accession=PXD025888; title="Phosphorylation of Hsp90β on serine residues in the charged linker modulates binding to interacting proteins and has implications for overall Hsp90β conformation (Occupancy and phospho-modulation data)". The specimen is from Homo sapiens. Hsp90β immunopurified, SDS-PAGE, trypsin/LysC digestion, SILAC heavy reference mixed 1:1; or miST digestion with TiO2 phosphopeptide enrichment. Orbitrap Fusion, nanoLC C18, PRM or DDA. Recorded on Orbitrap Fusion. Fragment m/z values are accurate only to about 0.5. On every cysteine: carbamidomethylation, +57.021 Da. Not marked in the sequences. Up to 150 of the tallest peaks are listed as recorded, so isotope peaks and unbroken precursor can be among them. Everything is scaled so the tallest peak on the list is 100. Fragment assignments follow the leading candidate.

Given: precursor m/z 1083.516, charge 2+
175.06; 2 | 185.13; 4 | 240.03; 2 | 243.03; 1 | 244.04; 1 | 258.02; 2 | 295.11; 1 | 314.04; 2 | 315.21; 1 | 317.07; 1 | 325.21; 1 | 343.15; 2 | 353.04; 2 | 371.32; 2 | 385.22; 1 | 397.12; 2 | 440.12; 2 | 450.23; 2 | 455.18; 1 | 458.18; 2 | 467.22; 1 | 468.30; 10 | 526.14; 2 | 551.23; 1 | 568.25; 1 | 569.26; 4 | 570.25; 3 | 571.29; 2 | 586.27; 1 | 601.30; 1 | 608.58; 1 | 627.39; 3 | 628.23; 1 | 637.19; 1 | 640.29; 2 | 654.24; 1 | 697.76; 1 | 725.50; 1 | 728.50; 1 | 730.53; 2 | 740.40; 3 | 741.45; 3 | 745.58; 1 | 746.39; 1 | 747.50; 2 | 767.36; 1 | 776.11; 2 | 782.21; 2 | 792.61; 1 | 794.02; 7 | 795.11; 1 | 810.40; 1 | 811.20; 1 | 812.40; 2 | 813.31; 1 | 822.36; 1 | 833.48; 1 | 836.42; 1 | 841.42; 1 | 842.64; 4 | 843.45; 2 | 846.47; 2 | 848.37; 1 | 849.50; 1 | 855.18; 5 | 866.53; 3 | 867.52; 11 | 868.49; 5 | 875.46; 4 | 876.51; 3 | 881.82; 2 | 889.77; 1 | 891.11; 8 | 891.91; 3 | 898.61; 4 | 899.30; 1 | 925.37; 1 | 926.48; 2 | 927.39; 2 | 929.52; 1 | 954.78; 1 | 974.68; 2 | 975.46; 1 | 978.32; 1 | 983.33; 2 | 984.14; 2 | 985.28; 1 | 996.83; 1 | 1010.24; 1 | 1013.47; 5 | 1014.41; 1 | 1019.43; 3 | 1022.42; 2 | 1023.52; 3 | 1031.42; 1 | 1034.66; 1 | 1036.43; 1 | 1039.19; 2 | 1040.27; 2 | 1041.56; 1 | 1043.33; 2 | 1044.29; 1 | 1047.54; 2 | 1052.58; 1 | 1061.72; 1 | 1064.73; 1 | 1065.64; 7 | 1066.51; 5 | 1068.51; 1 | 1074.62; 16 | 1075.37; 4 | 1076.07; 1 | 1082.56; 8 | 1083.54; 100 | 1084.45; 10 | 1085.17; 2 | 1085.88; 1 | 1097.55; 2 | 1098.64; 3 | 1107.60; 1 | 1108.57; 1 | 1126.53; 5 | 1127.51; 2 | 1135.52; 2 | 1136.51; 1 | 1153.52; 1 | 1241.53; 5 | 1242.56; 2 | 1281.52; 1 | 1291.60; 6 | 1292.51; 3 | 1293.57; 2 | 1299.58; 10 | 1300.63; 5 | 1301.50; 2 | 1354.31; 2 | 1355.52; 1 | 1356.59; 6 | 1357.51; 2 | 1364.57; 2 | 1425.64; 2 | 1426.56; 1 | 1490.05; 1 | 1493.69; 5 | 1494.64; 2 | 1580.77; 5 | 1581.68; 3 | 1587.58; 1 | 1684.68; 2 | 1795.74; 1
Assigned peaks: y1 +R(+10) = 185.13, y4 +PSV = 468.30, y6 +AT = 640.29, y8 +AT = 812.40, y9 +N = 926.48, y10 +S = 1013.47, y11 +L = 1126.53, y12 +D = 1241.53, y13 +D = 1356.59, y14 +H = 1493.69, y14^2+ = 747.50, y15 +S = 1580.77, b3 +EAG = 258.02, b5 +LS = 458.18, b6 +Q = 586.27, b8 +SH = 810.40, b9 +D = 925.37, b11 +DL = 1153.52, b14 +SNA = 1425.64, y4-H2O = 450.23, y5-H2O = 551.23, y11-H2O = 1108.57, b3-H2O = 240.03, b5-H2O = 440.12, b6-H2O = 568.25, b10-H2O = 1022.42, b11-H2O = 1135.52, a4 = 343.15, prec-H2O^2+ = 1074.62, y8 M+1 = 813.31, y9 M+1 = 927.39, y10 M+1 = 1014.41, y11 M+1 = 1127.51, y12 M+1 = 1242.56, y13 M+1 = 1357.51, b14 M+1 = 1426.56, y14 M+1 = 1494.64, y15 M+1 = 1581.68
Suggested sequence: EAGLSQSHDDLSNATATPSVR(+10)
Chance of being right: 0.99
Could also be: none found
Modifications: a heavy SILAC label on R21; Molecular formula: C81[13C]6H142N24[15N]4O36; Share of listed intensity explained: 24%; Bond coverage: 14 of 20; Protein's organism: Homo sapiens